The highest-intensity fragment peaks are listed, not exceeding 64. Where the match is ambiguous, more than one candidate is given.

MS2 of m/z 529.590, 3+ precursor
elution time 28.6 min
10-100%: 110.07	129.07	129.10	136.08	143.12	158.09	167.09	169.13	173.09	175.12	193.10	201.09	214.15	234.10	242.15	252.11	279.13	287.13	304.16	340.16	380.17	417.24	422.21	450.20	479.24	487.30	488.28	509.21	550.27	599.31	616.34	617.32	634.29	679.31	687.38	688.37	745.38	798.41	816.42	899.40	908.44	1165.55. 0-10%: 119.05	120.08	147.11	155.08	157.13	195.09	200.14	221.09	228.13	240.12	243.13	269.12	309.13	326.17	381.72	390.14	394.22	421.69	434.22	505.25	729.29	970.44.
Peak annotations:
* 175.12 = y1
* 304.16 = y2
* 417.24 = y3
* 488.28 = y4
* 617.32 = y5
* 688.37 = y6
* 745.38 = y7
* 908.44 = y8
* 1165.55 = y11
* 228.13 = b2
* 422.21 = b4
* 479.24 = b5
* 240.12 = b5++
* 550.27 = b6
* 679.31 = b7
* 340.16 = b7++
* 421.69 = b8++
* 899.40 = b9
* 450.20 = b9++
* 970.44 = b10
* 158.09 = y1-NH3
* 287.13 = y2-NH3
* 599.31 = y5-H2O
* 143.12 = a1
* 200.14 = a2
* 394.22 = a4
* 129.07 = internal-GA
* 167.09 = internal-GH-CO
* 173.09 = internal-AE-CO
* 193.10 = internal-YG-CO
* 195.09 = internal-GH
* 201.09 = internal-AE
* 221.09 = internal-YG
* 243.13 = internal-LE
* 252.11 = internal-GGH
* 309.13 = internal-GGHG
* 110.07 = imm. H
* 136.08 = imm. Y
Peptide call: [Carbamidomethyl]-IGGHGAEYGAEALER [60%]; alternatively IGGH[Carbamidomethyl]GAEYGAEALER [10%]; alternatively anything else [30%]

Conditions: The proteins were cleaved with trypsin. Fragmentation was carried out by HCD.